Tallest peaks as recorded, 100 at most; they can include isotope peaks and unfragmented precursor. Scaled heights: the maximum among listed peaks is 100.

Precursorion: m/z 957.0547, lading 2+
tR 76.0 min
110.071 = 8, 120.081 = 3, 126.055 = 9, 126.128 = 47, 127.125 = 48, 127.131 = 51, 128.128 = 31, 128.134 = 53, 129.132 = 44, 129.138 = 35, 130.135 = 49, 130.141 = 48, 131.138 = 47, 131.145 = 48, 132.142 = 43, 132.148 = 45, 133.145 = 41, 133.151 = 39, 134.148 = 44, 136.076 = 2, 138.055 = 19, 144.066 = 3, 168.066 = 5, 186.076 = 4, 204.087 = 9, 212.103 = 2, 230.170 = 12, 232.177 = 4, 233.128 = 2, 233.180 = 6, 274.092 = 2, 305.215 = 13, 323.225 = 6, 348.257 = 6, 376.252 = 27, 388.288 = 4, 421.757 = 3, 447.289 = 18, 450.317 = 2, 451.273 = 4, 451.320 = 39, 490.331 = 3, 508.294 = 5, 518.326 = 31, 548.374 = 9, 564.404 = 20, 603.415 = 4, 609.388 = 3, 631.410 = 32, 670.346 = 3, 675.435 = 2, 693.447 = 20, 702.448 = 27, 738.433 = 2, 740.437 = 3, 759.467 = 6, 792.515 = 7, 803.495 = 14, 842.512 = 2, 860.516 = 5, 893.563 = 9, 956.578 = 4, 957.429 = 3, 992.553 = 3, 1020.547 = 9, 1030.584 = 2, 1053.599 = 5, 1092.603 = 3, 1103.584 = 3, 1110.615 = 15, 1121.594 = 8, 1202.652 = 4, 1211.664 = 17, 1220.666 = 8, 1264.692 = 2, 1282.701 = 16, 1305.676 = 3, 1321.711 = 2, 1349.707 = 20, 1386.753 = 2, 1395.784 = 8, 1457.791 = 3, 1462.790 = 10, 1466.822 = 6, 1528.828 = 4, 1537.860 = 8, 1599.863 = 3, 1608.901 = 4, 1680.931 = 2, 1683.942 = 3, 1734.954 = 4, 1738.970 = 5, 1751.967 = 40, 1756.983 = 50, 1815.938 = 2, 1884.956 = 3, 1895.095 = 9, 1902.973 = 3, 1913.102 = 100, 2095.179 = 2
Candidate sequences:
1) [+304.2071]-AAALATGC[+57.0215]TVEIK[+304.2071]	near certain
Modified residues: a TMTpro tag on the N-terminus, carbamidomethylation on C8 and a TMTpro tag on K13 | Monoisotopic mass: 1912.0949 Da | Precursor mass error: -0.0 ppm | Explained intensity: 81% | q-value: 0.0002 | Measured neutral mass: 1912.095 Da | Order not fixed by the main ion series: none
Ion assignments: reporter ion (126.128) | reporter ion (127.125) | reporter ion (127.131) | reporter ion (128.128) | reporter ion (128.134) | reporter ion (129.132) | reporter ion (129.138) | reporter ion (130.135) | reporter ion (130.141) | reporter ion (131.138) | reporter ion (131.145) | reporter ion (132.142) | reporter ion (132.148) | reporter ion (133.145) | reporter ion (133.151) | reporter ion (134.148) | whole tag (305.215) | a1 (348.257) | b1 (376.252) | b2 (447.289) | y1 (451.320) | a3 (490.331) | b3 (518.326) | y2 (564.404) | a4 (603.415) | b4 (631.410) | y3-H2O (675.435) | y3 (693.447) | b5 (702.448) | y4 (792.515) | b6 (803.495) | b7-H2O (842.512) | b7 (860.516) | y5 (893.563) | a8 (992.553) | b8 (1020.547) | y6 (1053.599) | y7-H2O (1092.603) | b9-H2O (1103.584) | y7 (1110.615) | b9 (1121.594) | b10-H2O (1202.652) | y8 (1211.664) | b10 (1220.666) | y9-H2O (1264.692) | y9 (1282.701) | a11 (1321.711) | b11 (1349.707) | y10 (1395.784) | b12 (1462.790) | y11 (1466.822) | y12 (1537.860) | precursor (1913.102)

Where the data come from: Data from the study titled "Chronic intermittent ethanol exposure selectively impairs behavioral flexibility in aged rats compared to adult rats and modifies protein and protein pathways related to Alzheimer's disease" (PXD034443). Material from Rattus norvegicus was analysed. Experimental condition: material: hippocampus; time: young adult (8 weeks old at start); tmt mix: ethanol gavage and water gavage rats; fraction: 7. Digestion enzyme: trypsin. Acquisition was done on Q Exactive HF.